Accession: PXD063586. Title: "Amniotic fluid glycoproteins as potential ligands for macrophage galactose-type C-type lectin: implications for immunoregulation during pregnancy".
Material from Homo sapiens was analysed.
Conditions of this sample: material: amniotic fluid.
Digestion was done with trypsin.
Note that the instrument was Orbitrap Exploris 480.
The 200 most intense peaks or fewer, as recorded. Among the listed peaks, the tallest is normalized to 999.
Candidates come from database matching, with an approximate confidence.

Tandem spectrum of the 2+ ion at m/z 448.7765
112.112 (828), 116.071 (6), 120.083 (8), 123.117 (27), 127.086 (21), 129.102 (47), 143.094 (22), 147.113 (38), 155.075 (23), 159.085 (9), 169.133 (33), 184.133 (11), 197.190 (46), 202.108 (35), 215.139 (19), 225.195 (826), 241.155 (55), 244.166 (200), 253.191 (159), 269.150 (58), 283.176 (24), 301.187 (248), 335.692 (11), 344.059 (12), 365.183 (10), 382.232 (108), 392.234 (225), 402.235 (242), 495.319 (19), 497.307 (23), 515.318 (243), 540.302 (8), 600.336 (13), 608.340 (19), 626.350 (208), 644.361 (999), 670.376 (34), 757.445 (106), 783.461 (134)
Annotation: 147.113 = y1 +K; 244.166 = y2 +P; 301.187 = y3 +G; 402.235 = y4 +T; 515.318 = y5 +L; 644.361 = y6 +E; 757.445 = y7 +L; 253.191 = b2 +[Delta:H(2)C(2)]-LL; 382.232 = b3 +E; 495.319 = b4 +L; 129.102 = y1-H2O; 283.176 = y3-H2O; 497.307 = y5-H2O; 626.350 = y6-H2O; 112.112 = a1; 225.195 = a2; 215.139 = LT internal
Shortlist:
1. [Delta:H(2)C(2)]-LLELTGPK: likely
Observed mass: 895.538 Da